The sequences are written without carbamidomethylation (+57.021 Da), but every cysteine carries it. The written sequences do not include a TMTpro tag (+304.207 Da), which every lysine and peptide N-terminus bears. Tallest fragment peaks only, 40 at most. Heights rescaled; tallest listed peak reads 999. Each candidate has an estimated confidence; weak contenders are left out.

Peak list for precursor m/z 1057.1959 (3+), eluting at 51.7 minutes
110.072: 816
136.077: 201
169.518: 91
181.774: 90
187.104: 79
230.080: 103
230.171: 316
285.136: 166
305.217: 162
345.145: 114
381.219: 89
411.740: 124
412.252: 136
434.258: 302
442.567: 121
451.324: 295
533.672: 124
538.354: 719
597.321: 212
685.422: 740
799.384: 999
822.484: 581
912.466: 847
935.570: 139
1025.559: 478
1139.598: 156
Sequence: EYSDLLNTQDMYNDDLIHFSK (confident, 99%)
Modified residues: only the fixed ones
Elemental formula: C128[13C]14H215N29[15N]4O46S
Matched intensity: 86%
Backbone bonds with an ion: 11 of 20
Protein match: Amyloid-beta A4 precursor protein-binding family A member 1 (Apba1, B2RUJ5)
Protein positions: 635-655
Taxon: Mus musculus
Neutral mass: 3168.566 Da
Ions assigned: 110.072 = imm(H) | 136.077 = imm(Y) | 230.080 = int. ND | 285.136 = int. HF | 305.217 = cleaved tag | 411.740 = y4++ | 434.258 = b1 | 451.324 = y1 | 538.354 = y2 | 597.321 = b2 | 685.422 = y3 | 799.384 = b4 | 822.484 = y4 | 912.466 = b5 | 935.570 = y5 | 1025.559 = b6 | 1139.598 = b7

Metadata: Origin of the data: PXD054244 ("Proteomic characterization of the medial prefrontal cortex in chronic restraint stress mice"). Derived from Mus musculus. The sample: material: medial prefrontal cortex. Proteins were cut into peptides with trypsin. Instrument used: Orbitrap Fusion Lumos.